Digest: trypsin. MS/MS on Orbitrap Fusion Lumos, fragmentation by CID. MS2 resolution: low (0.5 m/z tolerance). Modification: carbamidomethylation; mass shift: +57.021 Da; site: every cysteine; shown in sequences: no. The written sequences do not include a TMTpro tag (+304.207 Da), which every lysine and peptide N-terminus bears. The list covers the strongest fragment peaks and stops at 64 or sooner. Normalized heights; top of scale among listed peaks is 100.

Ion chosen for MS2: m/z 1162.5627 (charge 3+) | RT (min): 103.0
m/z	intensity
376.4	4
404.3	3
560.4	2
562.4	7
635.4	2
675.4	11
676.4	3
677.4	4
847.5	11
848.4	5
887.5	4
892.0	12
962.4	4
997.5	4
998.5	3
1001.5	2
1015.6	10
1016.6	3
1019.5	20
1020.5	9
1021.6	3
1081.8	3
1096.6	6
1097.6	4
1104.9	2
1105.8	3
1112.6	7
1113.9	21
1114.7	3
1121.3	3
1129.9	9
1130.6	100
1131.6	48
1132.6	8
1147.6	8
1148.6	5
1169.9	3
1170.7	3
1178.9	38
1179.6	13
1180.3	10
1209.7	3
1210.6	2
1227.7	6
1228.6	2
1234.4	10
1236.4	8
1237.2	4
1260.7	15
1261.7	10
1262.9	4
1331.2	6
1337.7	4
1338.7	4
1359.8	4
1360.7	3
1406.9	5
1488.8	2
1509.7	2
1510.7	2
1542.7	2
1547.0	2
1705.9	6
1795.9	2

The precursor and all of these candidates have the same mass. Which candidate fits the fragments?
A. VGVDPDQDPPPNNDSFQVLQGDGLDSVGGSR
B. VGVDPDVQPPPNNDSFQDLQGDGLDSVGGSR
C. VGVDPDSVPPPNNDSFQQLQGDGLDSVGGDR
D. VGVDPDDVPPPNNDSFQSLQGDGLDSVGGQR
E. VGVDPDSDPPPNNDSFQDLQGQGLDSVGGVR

Candidate A, VGVDPDQDPPPNNDSFQVLQGDGLDSVGGSR.

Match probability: 99%
Peak annotations: {"562.4": "y6", "677.4": "y7 +D", "847.5": "y9 +GL", "962.4": "y10 +D", "1019.5": "y11 +G", "1147.6": "y12 +Q", "1260.7": "y13 +L", "1359.8": "y14 +V", "1081.8": "y21 2+", "1129.9": "y22 2+ +P", "1178.9": "y23 2+ +P", "1236.4": "y24 2+ +D", "404.3": "b1 +V", "560.4": "b3 +GV", "675.4": "b4 +D", "887.5": "b6 +PD", "1015.6": "b7 +Q", "1130.6": "b8 +D", "1227.7": "b9 +P", "1113.9": "b18 2+", "1234.4": "b20 2+ +LQ", "1001.5": "y11-H2O", "997.5": "b7-H2O", "1112.6": "b8-H2O", "1209.7": "b9-H2O", "676.4": "b4 iso1", "848.4": "y9 iso1", "1016.6": "b7 iso1", "1020.5": "y11 iso1", "1131.6": "b8 iso1", "1148.6": "y12 iso1", "1228.6": "b9 iso1", "1261.7": "y13 iso1", "1360.7": "y14 iso1"}